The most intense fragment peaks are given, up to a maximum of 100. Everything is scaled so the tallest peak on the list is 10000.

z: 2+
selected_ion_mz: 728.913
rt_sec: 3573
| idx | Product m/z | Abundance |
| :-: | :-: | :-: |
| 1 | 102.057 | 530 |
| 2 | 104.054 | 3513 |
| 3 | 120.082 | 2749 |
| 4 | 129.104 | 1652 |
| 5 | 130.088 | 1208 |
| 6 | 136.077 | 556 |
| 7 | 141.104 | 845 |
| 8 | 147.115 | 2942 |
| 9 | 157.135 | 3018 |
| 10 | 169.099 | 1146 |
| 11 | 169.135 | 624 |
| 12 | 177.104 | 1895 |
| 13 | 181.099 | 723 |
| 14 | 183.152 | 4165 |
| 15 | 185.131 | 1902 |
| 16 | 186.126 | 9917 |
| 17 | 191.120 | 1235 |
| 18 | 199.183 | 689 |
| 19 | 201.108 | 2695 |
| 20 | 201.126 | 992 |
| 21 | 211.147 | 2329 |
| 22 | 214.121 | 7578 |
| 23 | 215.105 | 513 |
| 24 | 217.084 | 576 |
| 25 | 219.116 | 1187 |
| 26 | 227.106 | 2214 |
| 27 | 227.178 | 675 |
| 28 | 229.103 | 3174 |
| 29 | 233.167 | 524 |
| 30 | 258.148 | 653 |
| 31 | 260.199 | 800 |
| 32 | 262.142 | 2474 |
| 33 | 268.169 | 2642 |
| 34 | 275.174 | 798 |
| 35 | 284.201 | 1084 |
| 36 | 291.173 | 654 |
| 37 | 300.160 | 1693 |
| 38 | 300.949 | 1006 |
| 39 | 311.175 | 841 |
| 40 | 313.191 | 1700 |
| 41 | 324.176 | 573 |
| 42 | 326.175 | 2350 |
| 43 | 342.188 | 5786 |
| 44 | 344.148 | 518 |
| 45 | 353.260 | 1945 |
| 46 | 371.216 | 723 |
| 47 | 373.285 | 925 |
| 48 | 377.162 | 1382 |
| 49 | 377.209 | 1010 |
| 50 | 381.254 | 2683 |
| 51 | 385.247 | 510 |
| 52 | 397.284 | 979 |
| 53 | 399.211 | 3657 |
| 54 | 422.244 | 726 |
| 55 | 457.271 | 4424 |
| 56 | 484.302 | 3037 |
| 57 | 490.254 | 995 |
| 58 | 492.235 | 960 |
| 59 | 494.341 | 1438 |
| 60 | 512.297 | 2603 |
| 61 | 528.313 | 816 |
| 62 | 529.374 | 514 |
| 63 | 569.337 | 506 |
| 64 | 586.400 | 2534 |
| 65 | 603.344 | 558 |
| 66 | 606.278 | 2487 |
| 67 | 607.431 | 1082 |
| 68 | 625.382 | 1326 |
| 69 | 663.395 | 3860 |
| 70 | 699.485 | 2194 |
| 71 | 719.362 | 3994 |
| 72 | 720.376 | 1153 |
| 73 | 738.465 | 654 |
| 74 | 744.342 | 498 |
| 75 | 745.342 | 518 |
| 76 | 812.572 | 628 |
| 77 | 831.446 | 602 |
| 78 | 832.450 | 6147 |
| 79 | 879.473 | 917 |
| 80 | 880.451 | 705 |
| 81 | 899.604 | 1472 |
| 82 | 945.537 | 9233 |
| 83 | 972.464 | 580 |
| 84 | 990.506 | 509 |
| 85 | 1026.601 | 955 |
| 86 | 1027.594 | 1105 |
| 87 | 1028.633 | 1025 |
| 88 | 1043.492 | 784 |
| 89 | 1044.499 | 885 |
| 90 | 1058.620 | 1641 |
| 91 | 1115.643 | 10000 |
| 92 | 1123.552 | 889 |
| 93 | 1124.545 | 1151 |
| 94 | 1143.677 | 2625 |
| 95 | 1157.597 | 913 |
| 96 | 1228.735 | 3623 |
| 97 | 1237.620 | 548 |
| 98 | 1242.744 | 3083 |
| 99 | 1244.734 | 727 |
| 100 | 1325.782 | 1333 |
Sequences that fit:
1) MPIGIILLNDTEK - 0.90
Chemical formula: C65H113N15O20S
Theoretical neutral mass: 1455.8007 Da
Matched intensity: 47%
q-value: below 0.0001
Order not shown by the fragments: T11-E12
Peak identities:
1115.643  y_10
945.537  y_8
832.450  y_7
342.188  b_3
719.362  y_6
663.395  y_12(2+)
399.211  b_4
1228.735  y_11
104.054  immonium M
229.103  b_2
484.302  a_5
147.115  y_1
201.108  a_2
381.254  PIGI internal
268.169  PIG internal
512.297  b_5
606.278  y_5
129.104  y_1-18
1058.620  y_9
494.341  PIGII internal
1325.782  y_12
625.382  b_6
130.088  y_1-17
284.201  IGI internal
377.209  y_3
397.284  IGII internal
492.235  y_4
371.216  a_4
738.465  b_7
258.148  y_2-18
324.176  b_3-18
102.057  immonium E
Probably mixed in: NVVDESILGGVILK, 2+, precursor 728.43. Ions: b_2 214.121, y_2 260.199, b_3 313.191, y_3 373.285, y_5 529.374, y_6 586.400, y_7 699.485, y_8 812.572, y_9 899.604, y_11 1143.677, y_12 1242.744

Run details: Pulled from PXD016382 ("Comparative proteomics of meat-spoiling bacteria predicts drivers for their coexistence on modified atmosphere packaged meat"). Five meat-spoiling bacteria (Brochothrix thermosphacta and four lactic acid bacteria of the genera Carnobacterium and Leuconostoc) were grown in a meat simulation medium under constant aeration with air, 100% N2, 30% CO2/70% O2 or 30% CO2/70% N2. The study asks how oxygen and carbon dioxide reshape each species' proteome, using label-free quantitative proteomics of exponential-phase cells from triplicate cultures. Sample conditions: material: bacterial cells; medium: meat simulation medium; time: exponential growth phase. Enzyme: trypsin. The measurements used Q Exactive HF-X as the mass spectrometer and HCD for fragmentation.